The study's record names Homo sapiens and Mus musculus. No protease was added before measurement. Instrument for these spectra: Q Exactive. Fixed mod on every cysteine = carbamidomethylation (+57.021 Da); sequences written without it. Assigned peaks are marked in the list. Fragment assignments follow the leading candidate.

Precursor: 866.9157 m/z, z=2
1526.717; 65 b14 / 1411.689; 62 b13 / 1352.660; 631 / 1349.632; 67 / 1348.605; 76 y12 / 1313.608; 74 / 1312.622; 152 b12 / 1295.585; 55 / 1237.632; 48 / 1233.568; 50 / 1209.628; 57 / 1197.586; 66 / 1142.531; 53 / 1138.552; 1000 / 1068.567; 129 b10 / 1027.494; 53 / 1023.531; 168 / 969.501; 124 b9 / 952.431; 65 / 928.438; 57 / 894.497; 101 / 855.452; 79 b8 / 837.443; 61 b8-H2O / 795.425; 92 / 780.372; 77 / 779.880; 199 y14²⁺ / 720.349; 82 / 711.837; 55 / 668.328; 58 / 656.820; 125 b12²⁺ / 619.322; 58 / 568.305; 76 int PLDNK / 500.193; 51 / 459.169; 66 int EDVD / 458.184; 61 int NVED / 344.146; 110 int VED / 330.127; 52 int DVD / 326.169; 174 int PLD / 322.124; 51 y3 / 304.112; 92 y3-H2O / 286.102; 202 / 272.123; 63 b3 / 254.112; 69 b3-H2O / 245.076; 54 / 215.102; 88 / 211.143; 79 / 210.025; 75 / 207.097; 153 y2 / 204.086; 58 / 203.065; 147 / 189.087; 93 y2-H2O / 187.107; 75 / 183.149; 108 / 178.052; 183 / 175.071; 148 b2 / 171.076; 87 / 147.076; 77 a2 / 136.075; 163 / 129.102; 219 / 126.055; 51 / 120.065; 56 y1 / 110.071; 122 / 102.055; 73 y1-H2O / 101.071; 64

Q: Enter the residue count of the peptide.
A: The peptide has 16 residues.

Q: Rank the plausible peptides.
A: SSPLDNKLNVEDVDST - firm, 99%

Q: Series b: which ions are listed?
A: b2, b3, b8, b9, b10, b12, b13 and b14.

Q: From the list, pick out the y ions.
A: y1, y2, y3, y12 and y14.